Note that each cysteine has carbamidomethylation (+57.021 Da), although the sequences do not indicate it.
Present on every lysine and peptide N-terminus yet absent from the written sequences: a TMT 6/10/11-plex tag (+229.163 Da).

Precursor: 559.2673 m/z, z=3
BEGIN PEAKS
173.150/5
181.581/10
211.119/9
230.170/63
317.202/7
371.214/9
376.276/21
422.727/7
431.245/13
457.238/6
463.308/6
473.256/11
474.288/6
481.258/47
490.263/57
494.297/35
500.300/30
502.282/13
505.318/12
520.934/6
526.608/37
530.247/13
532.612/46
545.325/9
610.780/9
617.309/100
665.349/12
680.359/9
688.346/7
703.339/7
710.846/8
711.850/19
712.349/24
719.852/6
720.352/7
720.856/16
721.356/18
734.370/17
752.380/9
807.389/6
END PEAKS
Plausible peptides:
- SNADARS(ph)CEK (prob. 0.99)
Chemical formula: C58[13C]8H113N18[15N]2O26PS
Mass error: -0.1 ppm
Explained peaks: 230.170 intact tag | 317.202 b1 | 376.276 y1 | 422.727 b6++ | 431.245 b2 | 457.238 b7-H3PO4++ | 474.288 a3 | 481.258 y6-H3PO4++ | 502.282 b3 | 505.318 y2 | 526.608 precursor-H3PO4+++ | 530.247 y6++ | 617.309 b4 | 665.349 y3 | 688.346 b5 | 734.370 y4-H3PO4

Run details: The sample analysed here came from Plasmodium falciparum 3D7. Conditions of this sample: strain: 3D7 DiCre PP7-HA:loxP; material: schizonts (saponin-lysed parasite pellet); medium: RPMI 1640 with Albumax II in human erythrocytes; extract: SMOAC phosphopeptide enrichment, basic reversed-phase fractionation; tmt channels: vehicle (DMSO) vs rapamycin-induced PP7 disruption, 5 each; fraction: fraction 4. Cleavage enzyme: trypsin. For these measurements the instrument was Orbitrap Eclipse and fragmentation was done by HCD.